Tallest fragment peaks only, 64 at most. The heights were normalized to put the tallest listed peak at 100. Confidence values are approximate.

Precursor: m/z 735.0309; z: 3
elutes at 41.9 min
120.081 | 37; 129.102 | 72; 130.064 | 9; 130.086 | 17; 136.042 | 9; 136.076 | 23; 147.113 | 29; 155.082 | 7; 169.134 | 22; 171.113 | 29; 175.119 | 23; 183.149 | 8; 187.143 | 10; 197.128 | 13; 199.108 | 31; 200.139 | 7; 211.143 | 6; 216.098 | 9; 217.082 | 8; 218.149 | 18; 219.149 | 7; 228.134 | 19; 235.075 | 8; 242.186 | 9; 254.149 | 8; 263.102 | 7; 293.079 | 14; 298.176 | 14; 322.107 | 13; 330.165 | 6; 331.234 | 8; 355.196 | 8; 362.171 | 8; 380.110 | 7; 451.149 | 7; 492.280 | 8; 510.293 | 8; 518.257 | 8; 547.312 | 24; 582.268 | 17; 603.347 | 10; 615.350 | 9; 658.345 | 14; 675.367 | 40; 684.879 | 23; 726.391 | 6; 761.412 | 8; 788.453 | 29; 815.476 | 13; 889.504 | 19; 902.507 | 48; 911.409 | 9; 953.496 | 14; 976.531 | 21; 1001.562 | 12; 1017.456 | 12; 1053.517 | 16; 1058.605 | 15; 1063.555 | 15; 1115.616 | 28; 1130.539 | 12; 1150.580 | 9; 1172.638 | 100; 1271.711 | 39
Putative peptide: LKDFVSAM(+31.99)ESSSTIQSEIAK
Match confidence: 90%
Alternatives: none
Modified residues: dioxidation on M8; Elemental formula: C93H155N23O36S; Error: -0.8 ppm; Bond coverage: 13 of 19; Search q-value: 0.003; From protein: Serine hydroxymethyltransferase 1, mitochondrial (SHM1, Q9SZJ5); Observed mass: 2202.071 Da; Residues whose order the peaks leave open: L1-K2, D3-V5, S6-A7, M8-E9, S16-E17
Annotated peaks:
129.102	y1-H2O
675.367	y6
120.081	immonium F
147.113	y1
788.453	y7
547.312	y5
976.531	y9
889.504	y8
218.149	y2
130.086	y1-NH3
1063.555	y10
658.345	y6-NH3
322.107	internal SAM(+31.99)
603.347	b5
1150.580	y11
242.186	b2
761.412	b7
331.234	y3
362.171	internal DFV
200.139	y2-H2O
380.110	internal M(+31.99)ES
451.149	internal SAM(+31.99)E
330.165	internal SEI

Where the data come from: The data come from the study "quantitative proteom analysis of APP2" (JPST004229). Derived from Arabidopsis thaliana. Proteins were digested with trypsin. MS/MS on Orbitrap Exploris 480, fragmentation by HCD.